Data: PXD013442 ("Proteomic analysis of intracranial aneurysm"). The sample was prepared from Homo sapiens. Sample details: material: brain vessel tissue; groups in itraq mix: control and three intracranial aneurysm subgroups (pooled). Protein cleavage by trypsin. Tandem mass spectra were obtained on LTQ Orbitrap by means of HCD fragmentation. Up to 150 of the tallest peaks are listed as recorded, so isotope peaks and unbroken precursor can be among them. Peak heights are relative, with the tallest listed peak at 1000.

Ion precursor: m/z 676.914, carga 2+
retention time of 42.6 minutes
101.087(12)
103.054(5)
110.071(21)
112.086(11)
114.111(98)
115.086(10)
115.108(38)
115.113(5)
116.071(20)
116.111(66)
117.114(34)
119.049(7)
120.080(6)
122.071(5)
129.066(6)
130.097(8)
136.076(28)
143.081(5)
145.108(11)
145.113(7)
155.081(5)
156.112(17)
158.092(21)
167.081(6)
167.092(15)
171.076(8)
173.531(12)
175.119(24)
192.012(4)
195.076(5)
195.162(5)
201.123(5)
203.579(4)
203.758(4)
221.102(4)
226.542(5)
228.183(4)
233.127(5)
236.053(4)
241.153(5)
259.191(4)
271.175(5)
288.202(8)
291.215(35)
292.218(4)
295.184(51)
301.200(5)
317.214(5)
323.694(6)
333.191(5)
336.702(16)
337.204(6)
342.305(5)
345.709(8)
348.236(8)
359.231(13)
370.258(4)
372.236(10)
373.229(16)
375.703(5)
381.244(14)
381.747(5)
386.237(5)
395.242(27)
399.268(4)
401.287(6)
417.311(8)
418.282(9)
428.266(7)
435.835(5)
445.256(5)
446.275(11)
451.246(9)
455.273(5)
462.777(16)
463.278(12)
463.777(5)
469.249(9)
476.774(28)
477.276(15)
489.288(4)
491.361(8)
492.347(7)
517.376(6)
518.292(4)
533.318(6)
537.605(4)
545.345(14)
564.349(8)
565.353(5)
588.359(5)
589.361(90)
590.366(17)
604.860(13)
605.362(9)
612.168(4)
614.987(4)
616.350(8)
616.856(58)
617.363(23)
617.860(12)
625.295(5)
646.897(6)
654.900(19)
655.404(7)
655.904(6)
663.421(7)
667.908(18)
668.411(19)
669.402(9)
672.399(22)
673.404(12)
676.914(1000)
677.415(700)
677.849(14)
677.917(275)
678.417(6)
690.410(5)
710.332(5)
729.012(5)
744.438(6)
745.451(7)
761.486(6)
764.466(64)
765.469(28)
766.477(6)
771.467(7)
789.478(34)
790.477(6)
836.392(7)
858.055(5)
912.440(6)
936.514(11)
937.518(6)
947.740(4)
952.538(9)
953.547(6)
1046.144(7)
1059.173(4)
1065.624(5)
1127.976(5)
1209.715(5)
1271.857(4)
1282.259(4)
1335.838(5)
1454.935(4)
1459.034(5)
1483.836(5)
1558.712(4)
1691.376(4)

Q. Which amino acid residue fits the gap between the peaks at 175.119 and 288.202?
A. The peaks are 113.083 apart, matching leucine or isoleucine (L/I) with residue mass 113.084.

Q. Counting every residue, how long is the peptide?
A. 9 residues.

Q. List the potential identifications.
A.
#1 [iTRAQ4plex]-K[iTRAQ4plex]GDTVYILR, 99%

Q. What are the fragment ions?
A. 175.119 -> y1, 288.202 -> y2, 401.287 -> y3, 564.349 -> y4, 663.421 -> y5, 764.466 -> y6, 936.514 -> y8, 417.311 -> b1, 589.361 -> b3, 690.410 -> b4, 345.709 -> b4^2, 789.478 -> b5, 395.242 -> b5^2, 952.538 -> b6, 476.774 -> b6^2, 1065.624 -> b7, 533.318 -> b7^2, 158.092 -> y1-NH3, 271.175 -> y2-NH3, 323.694 -> y5-NH3^2, 672.399 -> b4-H2O, 336.702 -> b4-H2O^2, 771.467 -> b5-H2O, 386.237 -> b5-H2O^2, 667.908 -> parent-H2O^2, 668.411 -> parent-NH3^2, 676.914 -> parent^2, 201.123 -> internal TV, 477.276 -> internal TVYI, 112.086 -> imm R-NH3, 136.076 -> imm Y, 114.111 -> tag reporter, 115.108 -> tag reporter, 115.113 -> tag reporter, 116.111 -> tag reporter, 117.114 -> tag reporter, 337.204 -> b4-H2O^2 M+1, 565.353 -> y4 M+1, 590.366 -> b3 M+1, 673.404 -> b4-H2O M+1, 677.415 -> parent^2 M+1, 677.917 -> parent^2 M+2, 678.417 -> parent^2 M+3, 765.469 -> y6 M+1, 766.477 -> y6 M+2, 790.477 -> b5 M+1, 937.518 -> y8 M+1, 953.547 -> b6 M+1

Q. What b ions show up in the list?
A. b1, b3, b4, b5, b6 and b7.

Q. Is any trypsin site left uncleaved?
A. It contains 1, located after K1.